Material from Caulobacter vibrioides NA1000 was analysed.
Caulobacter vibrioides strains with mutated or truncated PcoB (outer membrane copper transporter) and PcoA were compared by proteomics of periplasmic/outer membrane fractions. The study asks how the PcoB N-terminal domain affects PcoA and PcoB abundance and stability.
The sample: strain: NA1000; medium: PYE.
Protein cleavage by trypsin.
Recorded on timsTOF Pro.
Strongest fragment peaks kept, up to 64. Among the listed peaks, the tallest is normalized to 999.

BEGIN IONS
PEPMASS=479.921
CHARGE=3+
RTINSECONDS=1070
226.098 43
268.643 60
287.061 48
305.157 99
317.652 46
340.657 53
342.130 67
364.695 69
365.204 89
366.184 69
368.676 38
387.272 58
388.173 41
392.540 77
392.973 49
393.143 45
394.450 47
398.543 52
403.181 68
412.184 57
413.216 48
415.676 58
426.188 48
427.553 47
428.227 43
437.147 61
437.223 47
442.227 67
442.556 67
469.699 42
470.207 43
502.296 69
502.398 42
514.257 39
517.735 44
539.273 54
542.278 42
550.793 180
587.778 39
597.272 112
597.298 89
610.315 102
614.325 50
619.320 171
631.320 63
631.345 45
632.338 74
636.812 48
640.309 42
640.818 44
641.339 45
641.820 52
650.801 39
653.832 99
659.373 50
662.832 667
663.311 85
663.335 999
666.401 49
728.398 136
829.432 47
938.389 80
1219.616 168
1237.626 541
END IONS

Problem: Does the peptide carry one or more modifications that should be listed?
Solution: No, none.

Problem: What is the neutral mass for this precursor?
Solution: M = (m/z − 1.00728) × 3 = 1436.741 Da.

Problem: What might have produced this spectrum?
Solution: ISHRDTPEDLVR - 99%

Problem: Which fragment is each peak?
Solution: [(387.272, "y3+"), (502.296, "y4+"), (631.345, "y5+"), (728.398, "y6+"), (364.695, "y6++"), (829.432, "y7+"), (550.793, "y9++"), (1237.626, "y10+"), (619.320, "y10++"), (413.216, "y10+++"), (662.832, "y11++"), (442.227, "y11+++"), (305.157, "b5++"), (614.325, "y5-NH3+"), (542.278, "y9-NH3++"), (1219.616, "y10-H2O+"), (610.315, "y10-H2O++"), (653.832, "y11-H2O++"), (517.735, "b9-NH3++"), (342.130, "internal PED"), (663.335, "y11++ iso1")]